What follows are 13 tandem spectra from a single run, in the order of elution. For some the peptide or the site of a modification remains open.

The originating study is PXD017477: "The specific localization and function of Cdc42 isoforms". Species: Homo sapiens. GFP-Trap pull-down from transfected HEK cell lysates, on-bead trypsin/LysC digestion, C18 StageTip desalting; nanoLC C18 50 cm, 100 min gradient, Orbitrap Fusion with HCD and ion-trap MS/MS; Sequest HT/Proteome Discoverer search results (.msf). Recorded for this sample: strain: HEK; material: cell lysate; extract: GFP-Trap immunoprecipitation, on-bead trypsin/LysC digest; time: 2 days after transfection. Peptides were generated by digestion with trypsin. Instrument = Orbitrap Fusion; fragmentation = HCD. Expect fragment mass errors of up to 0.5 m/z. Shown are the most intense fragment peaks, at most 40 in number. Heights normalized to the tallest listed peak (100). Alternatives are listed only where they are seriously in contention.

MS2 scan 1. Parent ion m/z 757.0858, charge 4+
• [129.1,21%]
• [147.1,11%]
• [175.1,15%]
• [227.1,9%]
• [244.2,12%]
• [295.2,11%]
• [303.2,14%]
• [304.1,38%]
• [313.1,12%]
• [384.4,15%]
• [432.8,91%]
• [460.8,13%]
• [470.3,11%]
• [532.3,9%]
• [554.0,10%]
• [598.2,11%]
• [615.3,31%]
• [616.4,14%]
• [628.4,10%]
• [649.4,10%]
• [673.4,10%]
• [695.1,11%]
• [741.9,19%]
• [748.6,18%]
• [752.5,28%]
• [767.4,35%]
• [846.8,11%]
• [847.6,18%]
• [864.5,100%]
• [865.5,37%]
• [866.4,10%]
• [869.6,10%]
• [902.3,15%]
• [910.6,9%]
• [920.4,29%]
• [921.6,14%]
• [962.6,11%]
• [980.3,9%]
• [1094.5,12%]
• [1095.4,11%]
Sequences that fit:
  QDGGEQNGGMQCKPYGAGPTEPAHPVDER, good, 90%
Assignments:
175.1	y1+
227.1	b2-NH3+
244.2	b2+
304.1	y2+
460.8	y8++
598.2	b6-NH3+ or y5-NH3+
615.3	y5+
616.4	y5+ M+1
846.8	y16++
920.4	y8+
921.6	y8+ M+1
962.6	y18++

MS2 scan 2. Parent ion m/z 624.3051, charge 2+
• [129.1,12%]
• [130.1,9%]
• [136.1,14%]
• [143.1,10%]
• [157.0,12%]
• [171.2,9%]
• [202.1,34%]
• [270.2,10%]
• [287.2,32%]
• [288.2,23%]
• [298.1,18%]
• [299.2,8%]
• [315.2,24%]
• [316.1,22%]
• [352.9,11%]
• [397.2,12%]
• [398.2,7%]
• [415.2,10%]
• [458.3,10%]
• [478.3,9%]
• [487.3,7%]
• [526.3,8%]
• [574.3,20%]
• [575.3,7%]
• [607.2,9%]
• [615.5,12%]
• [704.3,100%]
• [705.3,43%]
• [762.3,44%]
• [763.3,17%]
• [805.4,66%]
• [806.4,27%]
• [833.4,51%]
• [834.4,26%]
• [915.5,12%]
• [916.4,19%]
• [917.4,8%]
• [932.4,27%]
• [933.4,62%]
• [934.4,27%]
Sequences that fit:
  SGGLQTPECLSR, good, 90%
Assignments:
157.0	y1-H2O+
202.1	b3+
287.2	a4+
298.1	b4-NH3+
315.2	b4+
352.9	y6++
415.2	a5+
458.3	y8-H2O++
478.3	y4+
526.3	b6-H2O+
607.2	y5+
615.5	p-H2O++
704.3	y6+
705.3	y6+ M+1
805.4	y7+
806.4	y7+ M+1
915.5	y8-H2O+
916.4	y8-NH3+
917.4	y8-NH3+ M+1
933.4	y8+
934.4	y8+ M+1

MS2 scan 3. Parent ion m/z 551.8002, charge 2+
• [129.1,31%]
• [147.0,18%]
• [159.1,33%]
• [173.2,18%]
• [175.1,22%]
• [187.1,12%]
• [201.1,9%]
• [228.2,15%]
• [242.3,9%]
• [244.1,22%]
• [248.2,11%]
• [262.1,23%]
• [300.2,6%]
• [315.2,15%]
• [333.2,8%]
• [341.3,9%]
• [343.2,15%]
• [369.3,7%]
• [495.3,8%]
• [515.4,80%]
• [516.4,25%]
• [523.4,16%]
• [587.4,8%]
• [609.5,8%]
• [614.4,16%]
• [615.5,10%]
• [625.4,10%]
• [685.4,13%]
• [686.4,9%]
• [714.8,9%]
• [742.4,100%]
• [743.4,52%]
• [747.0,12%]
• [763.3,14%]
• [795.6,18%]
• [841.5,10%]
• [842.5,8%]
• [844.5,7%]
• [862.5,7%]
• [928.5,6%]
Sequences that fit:
  ACSVGAVPGITK, good, 90%
Assignments:
129.1	y1-H2O+
147.0	a2+ or y1+
175.1	b2+
244.1	b3-H2O+
248.2	y2+
262.1	b3+
333.2	a4+
343.2	b4-H2O+
515.4	y5+
614.4	y6+
685.4	y7+
742.4	y8+
743.4	y8+ M+1
841.5	y9+

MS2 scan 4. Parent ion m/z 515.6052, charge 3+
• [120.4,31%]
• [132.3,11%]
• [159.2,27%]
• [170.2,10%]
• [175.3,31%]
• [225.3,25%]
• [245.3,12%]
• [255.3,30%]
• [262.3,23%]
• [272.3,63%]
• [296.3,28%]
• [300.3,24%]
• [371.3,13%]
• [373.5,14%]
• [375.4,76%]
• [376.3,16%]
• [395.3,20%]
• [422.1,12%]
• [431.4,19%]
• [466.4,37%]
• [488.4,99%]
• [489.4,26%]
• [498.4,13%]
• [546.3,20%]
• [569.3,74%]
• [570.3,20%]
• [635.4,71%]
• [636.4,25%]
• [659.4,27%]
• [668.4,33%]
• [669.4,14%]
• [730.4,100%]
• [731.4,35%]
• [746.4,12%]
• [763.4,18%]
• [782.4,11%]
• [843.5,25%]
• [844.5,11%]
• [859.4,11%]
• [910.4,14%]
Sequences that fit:
  SHAVACVNQFIISR, good, 90%
Assignments:
120.4	Imm-F
175.3	y1+
225.3	b2+
262.3	y2+
296.3	b3+
375.4	y3+
376.3	y3+ M+1
395.3	b4+
466.4	b5+
488.4	y4+
489.4	y4+ M+1
569.3	b6+
570.3	b6+ M+1
635.4	y5+
636.4	y5+ M+1
668.4	b7+
669.4	b7+ M+1
763.4	y6+
782.4	b8+
910.4	b9+

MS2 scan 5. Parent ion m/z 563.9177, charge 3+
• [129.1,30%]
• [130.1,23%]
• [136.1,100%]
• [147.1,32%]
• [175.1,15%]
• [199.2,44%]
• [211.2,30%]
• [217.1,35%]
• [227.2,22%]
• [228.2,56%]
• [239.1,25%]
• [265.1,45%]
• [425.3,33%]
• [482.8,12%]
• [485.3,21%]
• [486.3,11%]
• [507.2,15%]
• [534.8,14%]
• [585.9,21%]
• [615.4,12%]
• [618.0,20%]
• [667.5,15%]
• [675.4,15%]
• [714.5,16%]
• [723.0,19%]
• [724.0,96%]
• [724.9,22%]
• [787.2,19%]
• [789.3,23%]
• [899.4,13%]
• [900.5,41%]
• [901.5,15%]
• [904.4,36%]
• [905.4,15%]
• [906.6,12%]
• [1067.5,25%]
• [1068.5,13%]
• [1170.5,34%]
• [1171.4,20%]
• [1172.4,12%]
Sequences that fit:
  VQEYCYDNIHFMK, good, 90%
Assignments:
129.1	y1-H2O+
136.1	Imm-Y
147.1	y1+
211.2	b2-NH3+
228.2	b2+
425.3	y3+
585.9	y9++
667.5	y10++
675.4	y5+
723.0	y11-H2O++
789.3	y6+
904.4	y7+
905.4	y7+ M+1
1067.5	y8+
1068.5	y8+ M+1
1170.5	y9+
1171.4	y9+ M+1

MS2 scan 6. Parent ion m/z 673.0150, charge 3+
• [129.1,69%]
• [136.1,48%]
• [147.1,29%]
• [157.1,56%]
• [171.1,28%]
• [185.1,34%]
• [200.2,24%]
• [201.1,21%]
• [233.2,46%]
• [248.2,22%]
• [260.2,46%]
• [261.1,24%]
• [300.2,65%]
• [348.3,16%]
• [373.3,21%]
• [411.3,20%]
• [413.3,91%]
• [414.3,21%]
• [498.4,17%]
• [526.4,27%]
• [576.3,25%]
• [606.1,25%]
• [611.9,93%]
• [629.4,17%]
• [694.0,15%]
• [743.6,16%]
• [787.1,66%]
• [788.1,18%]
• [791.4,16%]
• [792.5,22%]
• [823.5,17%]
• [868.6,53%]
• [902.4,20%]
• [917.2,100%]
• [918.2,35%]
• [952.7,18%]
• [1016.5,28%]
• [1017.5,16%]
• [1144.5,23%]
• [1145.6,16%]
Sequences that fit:
  IAPYSVEIKNTCTSVYTK, good, 90%
Assignments:
129.1	y1-H2O+
136.1	Imm-Y
147.1	y1+
157.1	a2+
185.1	b2+
248.2	y2+
411.3	y3+
611.9	y16+++
629.4	y11++
694.0	y12++
743.6	y13++
787.1	y14++
868.6	y15++
902.4	y8+
917.2	y16++
952.7	y17++
1016.5	y9+
1017.5	y9+ M+1
1144.5	y10+
1145.6	y10+ M+1

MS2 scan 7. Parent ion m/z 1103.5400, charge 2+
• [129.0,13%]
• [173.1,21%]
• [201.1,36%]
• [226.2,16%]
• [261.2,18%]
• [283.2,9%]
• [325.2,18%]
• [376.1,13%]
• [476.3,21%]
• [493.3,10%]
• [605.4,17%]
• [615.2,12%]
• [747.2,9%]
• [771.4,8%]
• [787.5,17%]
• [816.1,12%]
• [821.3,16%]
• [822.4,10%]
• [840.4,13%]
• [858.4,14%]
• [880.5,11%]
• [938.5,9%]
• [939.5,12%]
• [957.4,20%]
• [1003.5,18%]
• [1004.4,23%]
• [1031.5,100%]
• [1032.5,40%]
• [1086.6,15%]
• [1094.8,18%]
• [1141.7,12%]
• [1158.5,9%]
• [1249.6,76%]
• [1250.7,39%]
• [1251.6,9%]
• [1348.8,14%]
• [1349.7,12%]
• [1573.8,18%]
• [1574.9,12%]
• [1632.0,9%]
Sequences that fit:
  TVMDEGPQVFAPLSEESKNK, firm, 99%
Chemical formula: C95H152N24O34S
Share of listed intensity explained: 81%
Bond coverage: 11 of 19
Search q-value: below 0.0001
Order not fixed by the main ion series: T1-V2, M3-D4, P7-Q8, F10-A11, P12-L13, S14-E15, S17-K18, N19-K20
Assignments:
129.0	y1-H2O+
173.1	a2+
201.1	b2+
261.2	y2+
476.3	y4+
605.4	y5+
615.2	b6-H2O+
787.5	y14++
816.1	y15++
821.3	y7+
822.4	y7+ M+1
840.4	b8-H2O+
858.4	b8+
880.5	y16++
939.5	b9-H2O+
957.4	b9+
1003.5	y18++
1031.5	y9+
1032.5	y9+ M+1
1086.6	b10-H2O+
1094.8	p-H2O++
1158.5	b11-NH3+
1249.6	y11+
1250.7	y11+ M+1
1348.8	y12+
1349.7	y12+ M+1
1573.8	y14+
1574.9	y14+ M+1

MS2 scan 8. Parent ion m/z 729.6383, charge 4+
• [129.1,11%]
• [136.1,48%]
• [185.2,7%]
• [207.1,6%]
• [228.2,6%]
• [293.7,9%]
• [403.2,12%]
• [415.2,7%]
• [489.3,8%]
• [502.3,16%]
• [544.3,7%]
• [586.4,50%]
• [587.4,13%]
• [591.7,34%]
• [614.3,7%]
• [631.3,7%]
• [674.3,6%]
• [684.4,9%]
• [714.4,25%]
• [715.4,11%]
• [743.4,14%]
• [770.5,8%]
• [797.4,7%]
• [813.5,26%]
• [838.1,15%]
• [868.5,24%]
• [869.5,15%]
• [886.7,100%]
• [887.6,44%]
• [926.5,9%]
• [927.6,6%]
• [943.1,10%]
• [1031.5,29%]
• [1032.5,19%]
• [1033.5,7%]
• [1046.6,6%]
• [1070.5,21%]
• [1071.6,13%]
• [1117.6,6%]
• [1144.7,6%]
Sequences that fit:
  VKLDDLLAYLPSDDSSLPKDVSPTQAK, good, 90%
Chemical formula: C129H211N31O45
Share of listed intensity explained: 57%
Bond coverage: 10 of 26
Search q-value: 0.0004
Order not fixed by the main ion series: V1-K2, L3-L6, S12-L17, P18-V21, P23-K27
Assignments:
129.1	y1-H2O+
136.1	Imm-Y
228.2	b2+
544.3	y5+
591.7	y17+++
614.3	y6-NH3+
631.3	y6+
684.4	b6+
797.4	b7+
838.1	y16++
868.5	b8+
869.5	b8+ M+1
886.7	y17++
943.1	y18++
1031.5	b9+
1032.5	b9+ M+1
1070.5	y10+
1071.6	y10+ M+1
1144.7	b10+

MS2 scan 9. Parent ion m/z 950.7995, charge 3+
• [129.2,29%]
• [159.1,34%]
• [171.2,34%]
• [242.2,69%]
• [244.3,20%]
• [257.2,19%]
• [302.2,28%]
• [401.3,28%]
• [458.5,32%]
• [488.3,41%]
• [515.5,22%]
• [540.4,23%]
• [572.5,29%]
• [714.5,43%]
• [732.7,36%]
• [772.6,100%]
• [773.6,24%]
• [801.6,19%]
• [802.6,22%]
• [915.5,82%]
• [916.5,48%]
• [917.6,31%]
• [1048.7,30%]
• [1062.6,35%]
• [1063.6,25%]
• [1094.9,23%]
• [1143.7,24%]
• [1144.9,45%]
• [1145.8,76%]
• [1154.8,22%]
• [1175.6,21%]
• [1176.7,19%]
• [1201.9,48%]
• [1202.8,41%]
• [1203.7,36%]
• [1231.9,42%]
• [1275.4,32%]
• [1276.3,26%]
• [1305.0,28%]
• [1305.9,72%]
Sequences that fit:
  IQFGPNVNFVFETHDLSCASPATISR, tentative, 60%
Assignments:
242.2	b2+
244.3	y2-H2O+
802.6	y8+ or y22+++
1094.9	b20-H2O++
1143.7	b21-H2O++
1154.8	y21++
1231.9	y23++
1305.0	y24++

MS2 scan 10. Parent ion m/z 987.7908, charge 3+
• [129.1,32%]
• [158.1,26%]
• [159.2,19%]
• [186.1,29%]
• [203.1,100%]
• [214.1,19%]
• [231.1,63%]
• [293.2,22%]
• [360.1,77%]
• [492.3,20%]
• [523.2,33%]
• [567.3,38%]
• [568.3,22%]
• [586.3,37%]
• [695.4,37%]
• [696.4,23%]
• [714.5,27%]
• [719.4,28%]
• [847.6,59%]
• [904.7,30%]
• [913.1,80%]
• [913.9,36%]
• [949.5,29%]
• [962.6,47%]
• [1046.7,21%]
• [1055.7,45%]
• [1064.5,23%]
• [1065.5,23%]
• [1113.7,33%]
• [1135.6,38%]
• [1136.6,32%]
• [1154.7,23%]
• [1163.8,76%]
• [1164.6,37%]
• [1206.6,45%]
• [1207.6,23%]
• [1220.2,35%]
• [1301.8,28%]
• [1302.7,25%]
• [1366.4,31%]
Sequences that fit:
  MVEYLTDWVMGTSNQAADDDVKCLTR, good, 90%
Assignments:
158.1	y1-NH3+
203.1	a2+
214.1	b2-NH3+
231.1	b2+
360.1	b3+
492.3	y4+
523.2	b4+
719.4	y6+
847.6	y16++
913.1	y17++
949.5	y8+
962.6	y18++
1046.7	y19-H2O++
1055.7	y19++
1064.5	y9+
1135.6	y10+
1136.6	y10+ M+1
1154.7	y21-H2O++
1163.8	y21++
1206.6	y11+
1207.6	y11+ M+1
1220.2	y22++
1301.8	y23++
1366.4	y24++

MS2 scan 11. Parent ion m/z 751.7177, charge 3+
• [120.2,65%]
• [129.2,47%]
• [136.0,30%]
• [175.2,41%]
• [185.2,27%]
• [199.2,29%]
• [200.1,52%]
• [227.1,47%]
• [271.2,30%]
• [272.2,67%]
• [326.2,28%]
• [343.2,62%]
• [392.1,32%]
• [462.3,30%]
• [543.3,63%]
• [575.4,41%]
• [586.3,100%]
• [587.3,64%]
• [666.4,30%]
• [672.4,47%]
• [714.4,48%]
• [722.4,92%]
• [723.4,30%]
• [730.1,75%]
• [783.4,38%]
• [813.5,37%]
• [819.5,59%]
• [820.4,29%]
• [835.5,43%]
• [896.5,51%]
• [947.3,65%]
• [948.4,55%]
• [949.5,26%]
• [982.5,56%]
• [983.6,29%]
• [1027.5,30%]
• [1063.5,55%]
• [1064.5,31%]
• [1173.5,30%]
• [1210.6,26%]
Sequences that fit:
  AQAAKPCILFFDEFESIAPR, good, 90%
Assignments:
120.2	Imm-F
175.2	y1+
200.1	b2+
271.2	b3+
272.2	y2+
326.2	y3-NH3+
343.2	y3+
543.3	y5+
672.4	y6+
783.4	b8+
819.5	y7+
820.4	y7+ M+1
896.5	b9+
948.4	y8+
949.5	y8+ M+1
1027.5	y18++
1063.5	y9+
1064.5	y9+ M+1
1210.6	y10+

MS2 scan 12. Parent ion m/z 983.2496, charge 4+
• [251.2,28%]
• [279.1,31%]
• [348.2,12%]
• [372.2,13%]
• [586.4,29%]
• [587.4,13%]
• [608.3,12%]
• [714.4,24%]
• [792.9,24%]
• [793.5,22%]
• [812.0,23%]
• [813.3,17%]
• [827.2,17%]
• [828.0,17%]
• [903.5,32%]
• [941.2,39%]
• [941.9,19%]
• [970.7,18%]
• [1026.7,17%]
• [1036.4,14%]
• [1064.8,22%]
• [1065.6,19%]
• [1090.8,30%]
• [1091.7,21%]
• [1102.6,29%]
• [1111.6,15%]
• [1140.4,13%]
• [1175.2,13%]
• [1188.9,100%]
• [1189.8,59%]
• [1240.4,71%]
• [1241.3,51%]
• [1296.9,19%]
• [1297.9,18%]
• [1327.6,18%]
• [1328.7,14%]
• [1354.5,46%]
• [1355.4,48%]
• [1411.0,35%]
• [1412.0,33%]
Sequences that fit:
  MFMSELSGNIIDICPVGALTSKPYAFTARPWETRK, good, 90%
Assignments:
251.2	a2+
279.1	b2+
608.3	b5-H2O+
792.9	y21+++
812.0	y13++
827.2	y22+++
903.5	y24+++
941.2	y25+++
1026.7	y17++
1064.8	y29+++
1090.8	y19++ or b21++
1102.6	y30+++
1140.4	y20++
1188.9	y21++
1240.4	y22++
1296.9	y23++
1354.5	y24++
1411.0	y25++

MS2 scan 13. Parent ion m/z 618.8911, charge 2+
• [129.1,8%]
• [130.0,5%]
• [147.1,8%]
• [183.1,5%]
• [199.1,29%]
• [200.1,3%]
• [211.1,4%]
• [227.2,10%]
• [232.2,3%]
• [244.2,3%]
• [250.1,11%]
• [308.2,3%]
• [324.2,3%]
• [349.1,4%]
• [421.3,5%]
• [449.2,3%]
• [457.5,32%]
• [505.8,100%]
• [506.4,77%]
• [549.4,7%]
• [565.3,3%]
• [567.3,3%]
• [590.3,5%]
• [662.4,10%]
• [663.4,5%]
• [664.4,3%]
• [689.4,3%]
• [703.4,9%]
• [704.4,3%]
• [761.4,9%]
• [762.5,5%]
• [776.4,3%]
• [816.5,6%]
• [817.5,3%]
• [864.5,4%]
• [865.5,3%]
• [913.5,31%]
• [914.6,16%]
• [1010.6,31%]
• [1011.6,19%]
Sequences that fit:
  LLPPLLQIVCK, good, 90%
Assignments:
129.1	y1-H2O+
147.1	y1+
199.1	a2+
227.2	b2+
232.2	y2-H2O+
250.1	y2+
324.2	b3+
349.1	y3+
421.3	b4+
457.5	y8++
505.8	y9++
590.3	y5+
703.4	y6+
704.4	y6+ M+1
816.5	y7+
817.5	y7+ M+1
913.5	y8+
914.6	y8+ M+1
1010.6	y9+
1011.6	y9+ M+1